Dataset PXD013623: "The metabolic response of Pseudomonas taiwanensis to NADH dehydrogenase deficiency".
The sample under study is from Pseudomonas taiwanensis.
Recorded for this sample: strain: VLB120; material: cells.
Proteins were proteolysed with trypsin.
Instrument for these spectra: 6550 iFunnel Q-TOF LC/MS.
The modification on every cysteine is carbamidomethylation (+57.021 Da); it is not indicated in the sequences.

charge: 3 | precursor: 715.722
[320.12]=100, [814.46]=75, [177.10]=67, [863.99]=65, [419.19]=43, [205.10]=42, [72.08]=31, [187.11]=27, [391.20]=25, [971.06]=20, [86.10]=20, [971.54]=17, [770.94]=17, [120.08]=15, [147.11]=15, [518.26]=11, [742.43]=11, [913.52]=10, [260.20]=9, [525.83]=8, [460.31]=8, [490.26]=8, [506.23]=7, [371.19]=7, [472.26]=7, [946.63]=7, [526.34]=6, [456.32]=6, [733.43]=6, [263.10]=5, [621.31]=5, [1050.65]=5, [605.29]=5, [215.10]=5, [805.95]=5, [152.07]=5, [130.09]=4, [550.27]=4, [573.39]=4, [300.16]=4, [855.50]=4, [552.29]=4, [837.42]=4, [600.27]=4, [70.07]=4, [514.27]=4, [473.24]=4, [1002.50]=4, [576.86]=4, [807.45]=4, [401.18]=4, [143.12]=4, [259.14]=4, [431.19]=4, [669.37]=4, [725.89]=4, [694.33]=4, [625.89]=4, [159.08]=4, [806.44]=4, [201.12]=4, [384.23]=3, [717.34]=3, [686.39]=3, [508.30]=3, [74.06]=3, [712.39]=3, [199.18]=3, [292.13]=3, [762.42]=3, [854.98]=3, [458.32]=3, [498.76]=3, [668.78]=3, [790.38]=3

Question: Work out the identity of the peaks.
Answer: 147.11 [y1], 74.06 [y1^2], 260.20 [y2], 460.31 [y4], 573.39 [y5], 946.63 [y8], 742.43 [y13^2], 770.94 [y14^2], 814.46 [y15^2], 863.99 [y16^2], 913.52 [y17^2], 205.10 [b2], 320.12 [b3], 419.19 [b4], 518.26 [b5], 605.29 [b6], 600.27 [b12^2], 130.09 [y1-17], 733.43 [y13-18^2], 762.42 [y14-17^2], 805.95 [y15-17^2], 854.98 [y16-18^2], 855.50 [y16-17^2], 401.18 [b4-18], 177.10 [a2], 292.13 [a3], 391.20 [a4], 490.26 [a5], 159.08 [internal GT], 187.11 [internal VS], 201.12 [internal LS], 215.10 [internal DV], 263.10 [internal FD], 72.08 [immonium V], 86.10 [immonium L/I], 120.08 [immonium F]

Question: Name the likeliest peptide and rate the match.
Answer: GFDVVSGGTQNHLFLLSLIK
Certainty: confident

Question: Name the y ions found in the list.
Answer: y1, y2, y4, y5, y8, y13, y14, y15, y16 and y17.

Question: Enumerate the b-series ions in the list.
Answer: b2, b3, b4, b5, b6 and b12.

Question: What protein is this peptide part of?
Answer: Serine hydroxymethyltransferase (glyA, A0A7L9GHV3), residues 305 to 324.

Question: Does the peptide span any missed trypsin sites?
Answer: Missed cleavages: none.